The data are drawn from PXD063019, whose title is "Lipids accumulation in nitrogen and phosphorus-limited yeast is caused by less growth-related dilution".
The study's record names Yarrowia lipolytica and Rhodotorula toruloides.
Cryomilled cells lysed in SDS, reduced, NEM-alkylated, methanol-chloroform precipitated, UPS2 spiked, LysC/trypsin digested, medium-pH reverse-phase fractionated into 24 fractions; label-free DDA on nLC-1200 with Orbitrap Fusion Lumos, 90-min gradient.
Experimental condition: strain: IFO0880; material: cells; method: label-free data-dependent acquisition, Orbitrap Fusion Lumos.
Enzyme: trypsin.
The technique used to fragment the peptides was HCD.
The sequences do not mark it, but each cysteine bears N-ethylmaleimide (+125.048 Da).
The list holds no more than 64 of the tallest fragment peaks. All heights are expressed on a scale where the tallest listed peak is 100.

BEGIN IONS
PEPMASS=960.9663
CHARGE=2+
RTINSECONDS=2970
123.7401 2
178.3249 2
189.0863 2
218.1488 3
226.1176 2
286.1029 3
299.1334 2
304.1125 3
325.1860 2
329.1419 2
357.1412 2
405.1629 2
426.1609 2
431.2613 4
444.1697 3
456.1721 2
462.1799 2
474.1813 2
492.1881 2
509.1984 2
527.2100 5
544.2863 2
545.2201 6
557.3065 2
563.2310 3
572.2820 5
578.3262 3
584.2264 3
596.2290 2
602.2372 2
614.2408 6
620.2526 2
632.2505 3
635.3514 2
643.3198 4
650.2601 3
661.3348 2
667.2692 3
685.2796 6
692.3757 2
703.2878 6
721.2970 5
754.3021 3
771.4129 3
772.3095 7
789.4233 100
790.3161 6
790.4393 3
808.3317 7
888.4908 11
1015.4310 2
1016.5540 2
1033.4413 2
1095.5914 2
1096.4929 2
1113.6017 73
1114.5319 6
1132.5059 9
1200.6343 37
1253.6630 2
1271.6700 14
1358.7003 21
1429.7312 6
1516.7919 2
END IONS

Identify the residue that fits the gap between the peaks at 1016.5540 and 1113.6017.
The gap equals 97.0477 and corresponds to proline (P), which has a residue mass of 97.0528.

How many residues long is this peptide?
21 residues.

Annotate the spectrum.
218.1488 → y2 +AK
431.2613 → y5 +GGV
578.3262 → y6 +F
635.3514 → y7 +G
692.3757 → y8 +G
789.4233 → y9 +P
888.4908 → y10 +V
1016.5540 → y11 +Q
1113.6017 → y12 +P
557.3065 → y12(2+)
1200.6343 → y13 +S
1271.6700 → y14 +A
1358.7003 → y15 +S
1429.7312 → y16 +A
1516.7919 → y17 +S
189.0863 → b2 +TS
405.1629 → b4 +TD
492.1881 → b5 +S
563.2310 → b6 +A
650.2601 → b7 +S
721.2970 → b8 +A
808.3317 → b9 +S
1033.4413 → b11 +PQ
1132.5059 → b12 +V
1253.6630 → y14-H2O
474.1813 → b5-H2O
545.2201 → b6-H2O
632.2505 → b7-H2O
703.2878 → b8-H2O
790.3161 → b9-H2O
1015.4310 → b11-H2O
226.1176 → internal-PQ
286.1029 → internal-STD-H2O
304.1125 → internal-STD
325.1860 → internal-PQV

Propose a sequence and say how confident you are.
  TSTDSASASPQVPGGFGGVAK: 90%
  TSDTSASASPQVPGGFGGVAK: 5%
Two adjacent residues could be the other way round.